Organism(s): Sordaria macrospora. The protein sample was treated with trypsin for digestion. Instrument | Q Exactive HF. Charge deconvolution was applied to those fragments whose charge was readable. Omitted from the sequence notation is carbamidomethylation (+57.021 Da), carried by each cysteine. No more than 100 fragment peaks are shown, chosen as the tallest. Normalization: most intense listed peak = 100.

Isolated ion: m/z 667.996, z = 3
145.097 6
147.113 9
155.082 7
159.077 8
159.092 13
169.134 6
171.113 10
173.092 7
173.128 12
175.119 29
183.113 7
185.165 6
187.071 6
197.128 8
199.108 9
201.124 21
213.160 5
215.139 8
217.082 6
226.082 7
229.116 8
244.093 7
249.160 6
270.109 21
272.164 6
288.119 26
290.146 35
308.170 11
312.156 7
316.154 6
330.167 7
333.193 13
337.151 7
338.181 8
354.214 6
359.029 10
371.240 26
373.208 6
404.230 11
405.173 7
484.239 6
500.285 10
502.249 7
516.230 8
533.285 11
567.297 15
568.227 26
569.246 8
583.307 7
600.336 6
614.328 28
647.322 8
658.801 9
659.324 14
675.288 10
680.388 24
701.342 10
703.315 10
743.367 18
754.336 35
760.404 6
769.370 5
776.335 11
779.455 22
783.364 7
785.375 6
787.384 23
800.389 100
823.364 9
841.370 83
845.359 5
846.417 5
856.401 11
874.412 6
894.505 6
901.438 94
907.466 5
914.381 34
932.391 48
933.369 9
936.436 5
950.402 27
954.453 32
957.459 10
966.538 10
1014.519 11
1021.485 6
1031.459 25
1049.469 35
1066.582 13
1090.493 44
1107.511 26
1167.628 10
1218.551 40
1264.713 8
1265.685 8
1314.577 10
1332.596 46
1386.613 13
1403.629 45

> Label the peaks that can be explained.
175.119 → y1
371.240 → y3
500.285 → y4
614.328 → y5
743.367 → y6
800.389 → y7
901.438 → y8
1014.519 → y9
701.342 → y13(2+)
173.092 → b2
288.119 → b3
502.249 → b5
787.384 → b8
874.412 → b9
354.214 → y3-NH3
783.364 → y7-NH3
957.459 → y18-NH3(2+)
155.082 → b2-H2O
270.109 → b3-H2O
484.239 → b5-H2O
583.307 → b6-H2O
769.370 → b8-H2O
856.401 → b9-H2O
145.097 → a2
846.417 → a9
312.156 → int(TDL-H2O)
330.167 → int(TDL)

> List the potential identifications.
ATDLTVDASNLTGENEPVR, 0.99

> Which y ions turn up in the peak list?
y1, y3, y4, y5, y6, y7, y8, y9 and y13.

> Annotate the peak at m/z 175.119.
m/z 175.119 represents y1, namely the last residue (R), charge 1+.

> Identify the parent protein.
Calcium-transporting ATPase (SMACR_04567, A0A8S8ZYV1), residues 240 to 258.